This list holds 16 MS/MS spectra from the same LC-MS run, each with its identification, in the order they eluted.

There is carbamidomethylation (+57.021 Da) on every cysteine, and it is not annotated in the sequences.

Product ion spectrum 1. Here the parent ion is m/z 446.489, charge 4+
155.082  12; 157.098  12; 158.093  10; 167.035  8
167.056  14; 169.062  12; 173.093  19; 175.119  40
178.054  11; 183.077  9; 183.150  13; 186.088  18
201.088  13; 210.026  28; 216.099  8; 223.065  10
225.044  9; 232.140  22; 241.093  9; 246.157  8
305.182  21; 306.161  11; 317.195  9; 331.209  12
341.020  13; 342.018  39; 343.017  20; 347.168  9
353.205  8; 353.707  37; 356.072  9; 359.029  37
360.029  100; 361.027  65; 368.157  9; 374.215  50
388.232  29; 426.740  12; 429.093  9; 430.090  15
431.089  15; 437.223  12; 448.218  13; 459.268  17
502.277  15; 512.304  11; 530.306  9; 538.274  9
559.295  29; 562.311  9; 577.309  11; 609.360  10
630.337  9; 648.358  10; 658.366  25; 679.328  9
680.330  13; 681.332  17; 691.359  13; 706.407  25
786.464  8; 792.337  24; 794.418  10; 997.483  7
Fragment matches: y1-NH3 (158.093) | y1 (175.119) | y2 (246.157) | y3 (317.195) | y4 (374.215) | y6 (502.277) | y7 (559.295) | b14++ (577.309) | y8 (630.337) | y13-H2O (997.483)
Interpretation: KGAAAGGVREGAGAAGGAGAAR, 0.90
Mods: none
Protein: Cytochrome P450 (CHLRE_17g731750v5, A0A2K3CR11)
Stretches of unproven order: K1-A14, G17-A18

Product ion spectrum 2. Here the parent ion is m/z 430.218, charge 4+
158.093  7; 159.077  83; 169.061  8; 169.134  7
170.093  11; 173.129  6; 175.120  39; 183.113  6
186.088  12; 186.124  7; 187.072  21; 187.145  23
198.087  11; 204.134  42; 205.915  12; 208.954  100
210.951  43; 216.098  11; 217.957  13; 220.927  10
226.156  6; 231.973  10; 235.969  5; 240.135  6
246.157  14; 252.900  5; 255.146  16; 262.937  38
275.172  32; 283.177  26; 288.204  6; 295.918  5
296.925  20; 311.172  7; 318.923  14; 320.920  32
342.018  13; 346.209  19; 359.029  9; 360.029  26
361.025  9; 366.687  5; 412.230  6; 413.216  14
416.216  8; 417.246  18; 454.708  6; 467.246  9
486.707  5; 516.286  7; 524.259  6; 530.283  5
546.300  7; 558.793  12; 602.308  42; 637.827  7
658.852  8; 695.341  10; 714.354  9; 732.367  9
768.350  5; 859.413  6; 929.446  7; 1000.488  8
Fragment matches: y1-NH3 (158.093) | y1 (175.120) | b3-H2O (198.087) | b3 (216.098) | y2 (246.157) | b4-H2O (311.172) | y7++ (366.687) | b5 (416.216) | y11++ (530.283) | y5 (546.300) | y15++ (695.341) | y7-H2O (714.354) | y7 (732.367)
Interpretation: GGTLSGDAAAGKDAGDKAR, 0.90
Mods: none
Stretches of unproven order: G1-T3, G6-A8, A9-K12, D13-A14, G15-K17

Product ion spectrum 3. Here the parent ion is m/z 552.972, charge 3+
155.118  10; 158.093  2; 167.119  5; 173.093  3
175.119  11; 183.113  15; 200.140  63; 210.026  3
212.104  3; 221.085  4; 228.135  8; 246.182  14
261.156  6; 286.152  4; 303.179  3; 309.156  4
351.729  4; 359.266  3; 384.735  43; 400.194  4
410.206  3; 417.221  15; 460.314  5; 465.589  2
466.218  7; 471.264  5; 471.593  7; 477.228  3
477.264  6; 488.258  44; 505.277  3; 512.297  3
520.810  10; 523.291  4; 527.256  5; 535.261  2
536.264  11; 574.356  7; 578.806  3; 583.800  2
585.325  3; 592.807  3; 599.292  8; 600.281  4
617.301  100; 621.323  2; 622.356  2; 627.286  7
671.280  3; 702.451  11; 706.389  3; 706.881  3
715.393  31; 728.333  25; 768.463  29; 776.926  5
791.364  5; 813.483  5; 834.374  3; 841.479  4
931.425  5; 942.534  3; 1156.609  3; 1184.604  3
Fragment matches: y1-NH3 (158.093) | y1 (175.119) | y2-NH3 (286.152) | y2 (303.179) | y5++ (309.156) | y3-NH3 (400.194) | y3 (417.221) | y4 (488.258) | b9-NH3++ (512.297) | b9++ (520.810) | y5-H2O (599.292) | y5-NH3 (600.281) | y5 (617.301) | y6-H2O (728.333)
Interpretation: KNTIVKNLEEANQR, 0.90
Mods: none
Protein: ATP synthase subunit b, chloroplastic (atpF, Q8HTL5)
Stretches of unproven order: K1-E9

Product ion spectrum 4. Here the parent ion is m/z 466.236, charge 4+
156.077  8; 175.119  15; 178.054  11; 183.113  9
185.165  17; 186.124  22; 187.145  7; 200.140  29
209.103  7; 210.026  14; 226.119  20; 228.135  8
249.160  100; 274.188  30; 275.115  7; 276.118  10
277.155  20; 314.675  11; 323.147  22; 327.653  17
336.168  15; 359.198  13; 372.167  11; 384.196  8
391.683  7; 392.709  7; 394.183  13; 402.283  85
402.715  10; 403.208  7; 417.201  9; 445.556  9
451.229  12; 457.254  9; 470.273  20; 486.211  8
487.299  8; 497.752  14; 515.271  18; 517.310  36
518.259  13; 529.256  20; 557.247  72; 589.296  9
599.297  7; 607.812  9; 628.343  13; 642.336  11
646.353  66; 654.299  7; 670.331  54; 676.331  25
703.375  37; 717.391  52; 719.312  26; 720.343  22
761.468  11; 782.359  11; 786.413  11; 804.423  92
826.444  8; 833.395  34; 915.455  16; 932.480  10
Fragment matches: y1 (175.119) | b9++ (417.201) | y15+++ (451.229) | y11++ (515.271) | b14-NH3++ (599.297) | b14++ (607.812) | y15++ (676.331) | b9 (833.395) | y10-NH3 (915.455) | y10 (932.480)
Interpretation: EPGRAHGGAPAAAASEVASR, 0.85
Mods: none
Protein: SET domain-containing protein (CHLRE_16g681914v5, A0A2K3CVZ7)
Stretches of unproven order: E1-A5, H6-A9, S15-S19

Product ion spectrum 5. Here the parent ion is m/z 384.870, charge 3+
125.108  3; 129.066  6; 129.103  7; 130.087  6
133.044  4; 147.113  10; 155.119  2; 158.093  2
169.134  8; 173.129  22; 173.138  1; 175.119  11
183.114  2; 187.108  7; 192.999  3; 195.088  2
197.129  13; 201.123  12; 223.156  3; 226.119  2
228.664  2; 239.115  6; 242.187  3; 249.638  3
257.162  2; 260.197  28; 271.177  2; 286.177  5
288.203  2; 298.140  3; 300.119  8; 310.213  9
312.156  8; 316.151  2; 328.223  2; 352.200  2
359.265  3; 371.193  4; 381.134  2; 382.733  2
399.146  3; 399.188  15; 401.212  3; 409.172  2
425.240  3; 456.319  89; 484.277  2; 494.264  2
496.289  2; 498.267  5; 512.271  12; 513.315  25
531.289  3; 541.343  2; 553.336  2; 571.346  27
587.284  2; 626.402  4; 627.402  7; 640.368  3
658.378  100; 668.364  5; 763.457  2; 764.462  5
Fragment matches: b2 (129.066) | immonium C(cam) (133.044) | y1-NH3 (158.093) | y1 (175.119) | y4++ (257.162) | y2-NH3 (271.177) | y2 (288.203) | y4-NH3 (496.289) | y4 (513.315) | y5 (626.402) | y6 (763.457)
Interpretation: GACTHIPQLR, 0.90
Mods: only the fixed ones
Stretches of unproven order: G1-A2, C3-T4, P7-Q8

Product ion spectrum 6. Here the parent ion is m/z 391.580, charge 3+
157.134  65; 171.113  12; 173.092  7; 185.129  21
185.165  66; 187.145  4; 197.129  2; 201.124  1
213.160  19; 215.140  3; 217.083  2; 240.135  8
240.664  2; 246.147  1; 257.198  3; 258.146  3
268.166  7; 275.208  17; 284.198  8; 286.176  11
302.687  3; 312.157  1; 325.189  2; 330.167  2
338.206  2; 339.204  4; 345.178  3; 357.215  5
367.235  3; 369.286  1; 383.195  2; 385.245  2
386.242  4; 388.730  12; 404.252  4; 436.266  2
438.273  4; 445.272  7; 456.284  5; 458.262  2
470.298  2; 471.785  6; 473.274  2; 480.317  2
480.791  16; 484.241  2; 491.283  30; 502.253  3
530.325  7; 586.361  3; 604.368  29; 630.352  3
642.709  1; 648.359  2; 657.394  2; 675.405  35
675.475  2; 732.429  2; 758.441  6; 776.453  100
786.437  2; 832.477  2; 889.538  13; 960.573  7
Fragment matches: int. AI-CO (157.134) | int. VA (171.113) | int. TA (173.092) | int. AI (185.129) | a2 (185.165) | int. IT-CO (187.145) | int. IT-H2O (197.129) | int. LS (201.124) | b2 (213.160) | int. IT (215.140) | int. SE (217.083) | int. EK-H2O (240.135) | y4++ (246.147) | y2-H2O (257.198) | int. EK (258.146) | int. AIT-H2O (268.166) | y2 (275.208) | b3 (284.198) | int. AIT (286.176) | y5++ (302.687) | int. LSE-H2O (312.157) | int. LSE (330.167) | y6++ (338.206) | int. SEK (345.178) | int. AITA (357.215) | int. VAIT (385.245) | y3-H2O (386.242) | y7++ (388.730) | y3 (404.252) | y8-H2O++ (436.266) | y8++ (445.272) | int. LSEK (458.262) | y9-H2O++ (471.785) | y4-H2O (473.274) | b5-H2O (480.317) | y9++ (480.791) | y4 (491.283) | y10++ (530.325) | y5-H2O (586.361) | y5 (604.368) | y6-H2O (657.394) | y6 (675.405) | y7-H2O (758.441) | y7 (776.453) | y8 (889.538) | y9 (960.573)
Interpretation: IVAITALSEKK, 0.99
Mods: none
Protein: Cytochrome f (petA, P23577)
Stretches of unproven order: none

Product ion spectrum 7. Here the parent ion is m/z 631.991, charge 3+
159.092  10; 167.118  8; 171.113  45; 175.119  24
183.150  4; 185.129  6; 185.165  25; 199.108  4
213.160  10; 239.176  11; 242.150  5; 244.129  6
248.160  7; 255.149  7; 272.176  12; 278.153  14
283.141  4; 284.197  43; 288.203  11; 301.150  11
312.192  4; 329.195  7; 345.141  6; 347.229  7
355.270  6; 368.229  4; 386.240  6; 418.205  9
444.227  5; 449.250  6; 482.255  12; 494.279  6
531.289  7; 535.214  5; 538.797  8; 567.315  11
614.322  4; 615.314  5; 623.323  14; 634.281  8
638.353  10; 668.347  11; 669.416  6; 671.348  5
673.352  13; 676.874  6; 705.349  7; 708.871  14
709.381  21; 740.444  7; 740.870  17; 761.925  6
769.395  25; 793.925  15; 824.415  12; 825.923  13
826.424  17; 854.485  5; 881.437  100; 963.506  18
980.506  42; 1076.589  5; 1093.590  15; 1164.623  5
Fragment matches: b3 (244.129) | y2 (278.153) | b4-H2O (283.141) | b4 (301.150) | y12-CH4SO++ (673.352) | y12++ (705.349) | y13-CH4SO++ (708.871) | y13++ (740.870) | y15-CH4SO++ (793.925) | y15++ (825.923) | y15++ isotope (826.424) | y7-H2O (854.485)
Interpretation: SGVGIASM[+15.9949]GVM[+15.9949]RPELVMK, 0.85
Mods: oxidation on M8 and oxidation on M11
Protein: V-type proton ATPase proteolipid subunit (CHLRE_06g257450v5, A8HXZ5)
Stretches of unproven order: S1-V3, S7-V16, M17-K18
Likely interfering peptide: VALVGDAAGYVTK/2 at m/z 632.35, with b2 (171.113) | y2 (248.160) | b3 (284.197) | y3 (347.229) | y5 (567.315) | y6 (638.353) | y8 (824.415) | y9 (881.437) | y10 (980.506) | y11 (1093.590) | y12 (1164.623)

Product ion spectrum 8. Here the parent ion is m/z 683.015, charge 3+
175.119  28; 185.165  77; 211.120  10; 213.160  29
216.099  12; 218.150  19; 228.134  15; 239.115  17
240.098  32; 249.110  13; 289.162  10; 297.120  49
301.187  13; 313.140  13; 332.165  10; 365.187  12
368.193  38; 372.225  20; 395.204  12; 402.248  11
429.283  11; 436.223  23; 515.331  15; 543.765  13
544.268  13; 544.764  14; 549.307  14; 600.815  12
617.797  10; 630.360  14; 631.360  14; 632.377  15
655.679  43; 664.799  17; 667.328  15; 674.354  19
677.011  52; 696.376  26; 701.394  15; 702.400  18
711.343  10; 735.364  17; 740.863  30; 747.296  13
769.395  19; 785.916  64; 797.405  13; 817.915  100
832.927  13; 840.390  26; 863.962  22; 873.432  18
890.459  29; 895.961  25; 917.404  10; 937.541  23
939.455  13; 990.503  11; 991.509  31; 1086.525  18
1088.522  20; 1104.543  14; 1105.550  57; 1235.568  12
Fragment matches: y2 (218.150) | b2-H2O (239.115) | b2-NH3 (240.098) | b3-NH3 (297.120) | y3-CH4SO (301.187) | int. IAM[+15.9949] (332.165) | y3 (365.187) | y4-CH4SO (372.225) | b4-H2O (395.204) | y4 (436.223) | y5 (549.307) | b11-H2O++ (617.797) | y6-CH4SO (632.377) | b12-H2O++ (667.328) | parent-H2O+++ (677.011) | y6 (696.376) | int. PDRVNE (711.343) | b13-H2O++ (740.863) | y13++ (769.395) | y14-CH4SO++ (785.916) | b14-H2O++ (797.405) | y14++ (817.915) | b15-H2O++ (832.927) | y16-CH4SO++ (863.962) | y16++ (895.961) | b10-H2O (1105.550) | b11-NH3 (1235.568)
Interpretation: QQGVPDRVNEEVFIAM[+15.9949]AK, 0.90
Mods: oxidation on M16
Protein: Phytoene dehydrogenase (PDS, Q6J213)
Stretches of unproven order: G3-V4, D6-V12, A17-K18

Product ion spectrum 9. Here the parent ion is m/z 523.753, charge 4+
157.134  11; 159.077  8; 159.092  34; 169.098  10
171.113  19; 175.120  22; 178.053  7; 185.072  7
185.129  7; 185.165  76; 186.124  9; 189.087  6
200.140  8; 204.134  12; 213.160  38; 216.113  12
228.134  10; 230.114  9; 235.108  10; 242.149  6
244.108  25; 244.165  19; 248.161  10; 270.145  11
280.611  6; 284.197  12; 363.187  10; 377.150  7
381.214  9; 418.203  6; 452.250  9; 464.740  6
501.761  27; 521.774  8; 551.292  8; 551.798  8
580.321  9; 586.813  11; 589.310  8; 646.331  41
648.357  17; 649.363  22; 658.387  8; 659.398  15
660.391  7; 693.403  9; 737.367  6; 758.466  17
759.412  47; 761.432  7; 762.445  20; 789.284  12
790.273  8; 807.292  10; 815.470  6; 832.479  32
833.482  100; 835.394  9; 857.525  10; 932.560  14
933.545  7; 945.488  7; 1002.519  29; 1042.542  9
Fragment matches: b2 (159.077) | immonium W (159.092) | y6+++ (216.113) | int. AVG (228.134) | b3 (230.114) | int. GIA (242.149) | b4 (377.150) | y3 (381.214) | y4 (452.250) | y8-NH3++ (464.740) | y9++ (501.761) | y10++ (551.292) | y10++ isotope (551.798) | y11++ (586.813) | y5 (589.310) | y6 (646.331) | y7 (759.412) | b9-H2O (789.284) | b9-NH3 (790.273) | b9 (807.292) | y8 (945.488) | y9 (1002.519)
Interpretation: TGAM[+15.9949]NSGDGIAVGWLGHASFK, 0.99
Mods: oxidation on M4
Protein: Photosystem II CP47 reaction center protein (psbB, P37255)
Stretches of unproven order: T1-G2, N5-G9, S19-K21
Likely interfering peptide: IVAITALSEK/2 at m/z 522.82, with b2 (213.160) | b3 (284.197) | y3 (363.187) | y6 (648.357) | y8 (832.479)

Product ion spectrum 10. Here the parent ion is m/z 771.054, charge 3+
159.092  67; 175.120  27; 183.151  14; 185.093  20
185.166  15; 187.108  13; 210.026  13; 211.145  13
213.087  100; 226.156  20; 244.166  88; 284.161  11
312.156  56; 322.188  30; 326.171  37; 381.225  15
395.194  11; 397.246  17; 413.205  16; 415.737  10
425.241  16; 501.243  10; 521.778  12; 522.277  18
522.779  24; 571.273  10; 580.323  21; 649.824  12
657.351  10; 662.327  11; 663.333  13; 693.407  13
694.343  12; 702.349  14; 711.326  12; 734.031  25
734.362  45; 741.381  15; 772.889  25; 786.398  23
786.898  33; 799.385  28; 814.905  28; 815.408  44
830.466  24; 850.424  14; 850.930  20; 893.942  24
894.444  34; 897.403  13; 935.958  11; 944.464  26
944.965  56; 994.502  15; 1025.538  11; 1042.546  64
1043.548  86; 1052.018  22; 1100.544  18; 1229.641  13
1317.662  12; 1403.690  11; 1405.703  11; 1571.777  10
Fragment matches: immonium W (159.092) | a2 (183.151) | b2 (211.145) | y2-H2O (226.156) | y2 (244.166) | int. PDV (312.156) | int. HIA (322.188) | b3 (326.171) | y3 (381.225) | a4 (397.246) | int. PDVT (413.205) | y7++ (415.737) | b4 (425.241) | y9++ (521.778) | int. PDVTSA (571.273) | y5 (580.323) | y11-NH3++ (649.824) | int. PDHIAQ (662.327) | y6 (693.407) | b8 (741.381) | y7 (830.466) | y9 (1042.546)
Interpretation: IPDVTSAGPASSWPDHIAQHPK, 0.90
Mods: none
Protein: Prolyl endopeptidase (CHLRE_12g541800v5, A0A2K3D6V6)
Stretches of unproven order: I1-P2, T5-G8, P9-W13, P14-D15, A18-Q19, P21-K22

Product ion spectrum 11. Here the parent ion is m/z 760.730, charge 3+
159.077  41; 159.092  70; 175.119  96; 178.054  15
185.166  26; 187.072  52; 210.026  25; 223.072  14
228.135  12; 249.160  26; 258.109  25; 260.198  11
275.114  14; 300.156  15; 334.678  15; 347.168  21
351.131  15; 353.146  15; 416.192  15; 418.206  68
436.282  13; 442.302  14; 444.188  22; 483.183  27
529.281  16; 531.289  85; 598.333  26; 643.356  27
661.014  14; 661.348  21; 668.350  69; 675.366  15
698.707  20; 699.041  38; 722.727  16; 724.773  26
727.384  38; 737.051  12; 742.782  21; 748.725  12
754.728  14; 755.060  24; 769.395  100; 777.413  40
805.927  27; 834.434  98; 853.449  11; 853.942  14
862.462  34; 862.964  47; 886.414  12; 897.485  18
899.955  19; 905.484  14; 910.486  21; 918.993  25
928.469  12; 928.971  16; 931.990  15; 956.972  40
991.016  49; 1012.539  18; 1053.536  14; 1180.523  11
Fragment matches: a2 (159.077) | immonium W (159.092) | y1 (175.119) | b2 (187.072) | int. AGE (258.109) | b3 (300.156) | y6++ (334.678) | y3 (347.168) | y4 (418.206) | int. AGEW (444.188) | y5 (531.289) | y18+++ (661.014) | y18+++ isotope (661.348) | y6 (668.350) | y19+++ (698.707) | y19+++ isotope (699.041) | y13++ (727.384) | parent-H2O+++ (754.728) | parent-NH3+++ (755.060) | y7 (769.395) | y8 (897.485) | y16++ (905.484) | b17++ (931.990) | y18++ (991.016) | b20++ (1053.536)
Interpretation: DALGNDIKAGEWLKTHLAGDR, 0.99
Mods: none
Protein: Cytochrome b6-f complex iron-sulfur subunit, chloroplastic (petC, P49728)
Stretches of unproven order: D1-A2, G4-N5, D6-K8, A9-L13, G19-D20

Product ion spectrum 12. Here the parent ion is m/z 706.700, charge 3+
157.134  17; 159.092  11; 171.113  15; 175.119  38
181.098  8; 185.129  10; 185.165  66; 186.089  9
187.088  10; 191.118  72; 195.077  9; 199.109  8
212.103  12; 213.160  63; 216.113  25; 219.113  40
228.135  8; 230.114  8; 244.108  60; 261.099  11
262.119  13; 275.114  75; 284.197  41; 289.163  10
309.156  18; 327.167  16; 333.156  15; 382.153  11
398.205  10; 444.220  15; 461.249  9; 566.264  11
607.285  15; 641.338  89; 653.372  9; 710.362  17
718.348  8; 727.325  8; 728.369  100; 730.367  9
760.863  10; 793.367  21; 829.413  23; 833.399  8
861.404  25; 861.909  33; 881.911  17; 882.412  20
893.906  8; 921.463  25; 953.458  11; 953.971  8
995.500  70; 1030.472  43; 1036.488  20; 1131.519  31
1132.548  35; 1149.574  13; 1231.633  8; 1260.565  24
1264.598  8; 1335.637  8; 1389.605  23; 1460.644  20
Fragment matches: y1 (175.119) | a2 (185.165) | int. GTA-H2O (212.103) | b2 (213.160) | int. IGG (228.135) | int. GTA (230.114) | b3 (284.197) | y6 (710.362) | y13++ (718.348) | y17-CH4SO++ (829.413) | y17++ (861.404) | y17++ isotope (861.909) | y19++ (953.458) | y9 (995.500) | y10 (1132.548) | y11 (1231.633)
Interpretation: VLAIGGTAGM[+15.9949]VHPSTGFMISR, 0.90
Mods: oxidation on M10
Protein: lycopene beta-cyclase (LCYB, Q4VKB6)
Stretches of unproven order: V1-L2, G5-A8, G9-M10, P13-T15, G16-S20

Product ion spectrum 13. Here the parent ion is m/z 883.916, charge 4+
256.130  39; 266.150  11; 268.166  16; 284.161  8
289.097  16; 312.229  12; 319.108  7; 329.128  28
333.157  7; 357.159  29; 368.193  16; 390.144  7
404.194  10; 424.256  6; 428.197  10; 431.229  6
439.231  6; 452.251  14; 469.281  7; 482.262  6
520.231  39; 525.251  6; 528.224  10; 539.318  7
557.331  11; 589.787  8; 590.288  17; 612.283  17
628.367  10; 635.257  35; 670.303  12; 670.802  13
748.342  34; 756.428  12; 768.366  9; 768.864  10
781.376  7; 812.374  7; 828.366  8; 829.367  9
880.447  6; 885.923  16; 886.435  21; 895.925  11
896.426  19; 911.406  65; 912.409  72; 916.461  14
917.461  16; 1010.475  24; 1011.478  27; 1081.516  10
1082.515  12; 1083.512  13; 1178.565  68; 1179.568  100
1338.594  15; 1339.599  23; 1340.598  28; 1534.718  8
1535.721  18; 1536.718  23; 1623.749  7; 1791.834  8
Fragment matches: int. PAS (256.130) | int. SPV-H2O (266.150) | int. PAV (268.166) | int. SPV (284.161) | int. CGA (289.097) | b3 (312.229) | int. TCG (319.108) | int. CPA (329.128) | int. PVC (357.159) | int. PAAQ (368.193) | int. ATCG (390.144) | int. VCPA (428.197) | int. PAVY (431.229) | int. PAAQA (439.231) | int. PASPV (452.251) | y4 (520.231) | int. PVCPA (525.251) | b6-H2O (539.318) | b6 (557.331) | y10++ (589.787) | int. PASPVC (612.283) | b7 (628.367) | y5 (635.257) | y6 (748.342) | b8 (756.428) | y7 (911.406) | y7 isotope (912.409) | b9 (916.461) | b9 isotope (917.461) | y8 (1010.475) | y8 isotope (1011.478) | y9 (1081.516) | y9 isotope (1082.515) | y9 2nd isotope (1083.512) | y10 (1178.565) | y11 (1338.594) | y11 isotope (1339.599) | y11 2nd isotope (1340.598) | y13 (1534.718)
Interpretation: VVLSSAAQCPAAQATCGAPASPVCPAVYLDCQGR, 0.90
Mods: only the fixed ones
Protein: Flagellar associated protein (CHLRE_02g081050v5, A0A2K3E0J7)
Stretches of unproven order: V1-L3, S4-A6, P10-S21, P22-V23, C31-R34

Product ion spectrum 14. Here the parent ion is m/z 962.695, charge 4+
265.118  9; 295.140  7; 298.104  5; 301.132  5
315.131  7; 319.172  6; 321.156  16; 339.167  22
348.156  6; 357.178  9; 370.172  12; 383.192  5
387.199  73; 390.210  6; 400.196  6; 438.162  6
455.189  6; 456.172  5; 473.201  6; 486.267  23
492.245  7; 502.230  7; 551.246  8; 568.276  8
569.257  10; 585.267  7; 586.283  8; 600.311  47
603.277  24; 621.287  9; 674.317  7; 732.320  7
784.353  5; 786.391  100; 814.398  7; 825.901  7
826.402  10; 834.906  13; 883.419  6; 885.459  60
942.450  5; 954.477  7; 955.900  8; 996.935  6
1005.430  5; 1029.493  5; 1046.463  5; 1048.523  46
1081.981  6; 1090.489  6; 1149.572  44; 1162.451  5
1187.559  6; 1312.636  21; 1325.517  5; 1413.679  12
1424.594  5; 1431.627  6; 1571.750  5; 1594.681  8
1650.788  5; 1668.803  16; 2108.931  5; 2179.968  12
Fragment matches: int. TY (265.118) | b3-NH3 (298.104) | int. WN (301.132) | b3 (315.131) | int. PGTT (357.178) | y3-NH3 (370.172) | y3 (387.199) | int. VWN (400.196) | b5-H2O (455.189) | b5-NH3 (456.172) | b5 (473.201) | y4 (486.267) | b6-H2O (568.276) | b6-NH3 (569.257) | b6 (586.283) | y5 (600.311) | int. PGTTYT (621.287) | b7-NH3 (732.320) | y6 (786.391) | y14-H2O++ (825.901) | y14-H2O++ isotope (826.402) | y14++ (834.906) | y7 (885.459) | b19++ (955.900) | b20++ (1005.430) | b21-NH3++ (1046.463) | y8 (1048.523) | b22-NH3++ (1081.981) | b22++ (1090.489) | y9 (1149.572) | y10 (1312.636) | y11 (1413.679) | y13 (1571.750) | y14-H2O (1650.788) | y14 (1668.803) | b21 (2108.931) | b22 (2179.968)
Interpretation: ANEGTLYEDGTSGADKADDVVAPGTTYTYVWNVPDR, 0.90
Mods: none
Protein: Ferroxidase-like protein (FOX1, Q8LL91)
Stretches of unproven order: A1-E3, G4-T5, Y7-D19, G24-T25, P34-R36

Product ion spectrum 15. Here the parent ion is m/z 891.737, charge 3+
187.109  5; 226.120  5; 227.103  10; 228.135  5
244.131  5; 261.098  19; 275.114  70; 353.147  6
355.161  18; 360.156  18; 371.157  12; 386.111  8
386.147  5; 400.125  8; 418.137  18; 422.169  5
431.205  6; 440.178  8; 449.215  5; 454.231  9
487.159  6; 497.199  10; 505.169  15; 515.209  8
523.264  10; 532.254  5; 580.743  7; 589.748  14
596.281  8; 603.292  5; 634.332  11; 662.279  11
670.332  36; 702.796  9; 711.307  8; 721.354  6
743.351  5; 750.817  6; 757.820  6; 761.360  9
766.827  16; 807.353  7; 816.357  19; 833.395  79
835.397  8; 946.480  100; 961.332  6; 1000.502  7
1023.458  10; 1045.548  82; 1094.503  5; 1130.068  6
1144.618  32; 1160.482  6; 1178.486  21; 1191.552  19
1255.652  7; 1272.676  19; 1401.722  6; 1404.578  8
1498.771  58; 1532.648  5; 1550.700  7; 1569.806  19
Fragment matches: b4-H2O (353.147) | b4 (371.157) | b5-H2O (440.178) | b6-H2O (497.199) | b6 (515.209) | y12++ (596.281) | y6 (634.332) | b7 (662.279) | y7 (721.354) | y8 (835.397) | y10 (1023.458) | y11 (1094.503) | y12 (1191.552) | y15 (1550.700)
Interpretation: [-17.0265]-QTGTSGFINSFPFDPAGMNSPSMATK, 0.90
Mods: cyclisation to pyroglutamate on the N-terminus
Stretches of unproven order: Q1-T4, S5-G6, I8-F11, P12-D14, G17-M18, P21-K26

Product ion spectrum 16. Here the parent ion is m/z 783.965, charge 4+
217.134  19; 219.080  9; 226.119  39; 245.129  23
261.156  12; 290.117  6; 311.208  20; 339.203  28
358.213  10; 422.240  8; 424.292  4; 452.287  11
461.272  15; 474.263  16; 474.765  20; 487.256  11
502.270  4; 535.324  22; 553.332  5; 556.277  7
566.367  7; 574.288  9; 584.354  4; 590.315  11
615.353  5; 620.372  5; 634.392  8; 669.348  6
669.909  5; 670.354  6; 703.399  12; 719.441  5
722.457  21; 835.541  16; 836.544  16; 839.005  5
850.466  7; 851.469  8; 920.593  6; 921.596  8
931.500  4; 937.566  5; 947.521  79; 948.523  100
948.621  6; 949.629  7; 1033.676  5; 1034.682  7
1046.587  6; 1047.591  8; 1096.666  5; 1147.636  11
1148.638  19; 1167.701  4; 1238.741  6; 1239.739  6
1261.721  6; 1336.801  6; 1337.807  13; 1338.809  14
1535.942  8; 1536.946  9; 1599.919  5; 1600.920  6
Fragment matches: int. PAG (226.119) | y2 (261.156) | int. M[+15.9949]AA (290.117) | int. AAVP (339.203) | int. PFI (358.213) | b9-NH3++ (452.287) | y4 (461.272) | y8++ (474.263) | int. PFIE (487.256) | int. PAGLIT (553.332) | int. PNKLL (566.367) | int. PFIES (574.288) | y5 (590.315) | b6-NH3 (634.392) | y6 (703.399) | y7 (850.466) | y7 isotope (851.469) | b9 (920.593) | y8 (947.521) | b10 (1033.676) | y9 (1046.587) | y10 (1147.636) | b26++ (1336.801)
Interpretation: VVPNKLLGVLLM[+15.9949]AAVPAGLITVPFIESINK, 0.90
Mods: oxidation on M12
Protein: Cytochrome b6-f complex subunit 4 (petD, P23230)
Stretches of unproven order: V1-V9, L11-I20, S27-I28, N29-K30

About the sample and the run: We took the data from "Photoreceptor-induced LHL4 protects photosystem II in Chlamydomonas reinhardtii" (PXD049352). organism=Chlamydomonas reinhardtii. The study examines how the LHC-like protein LHL4, induced by UV-B and blue light photoreceptor signalling in Chlamydomonas reinhardtii, protects photosystem II under light stress. Crosslinking mass spectrometry was applied to LHL4-containing blue native gel bands from thylakoids to map its interaction with monomeric photosystem II core complexes. Protease: trypsin. The mass spectrometer was Orbitrap Exploris 480.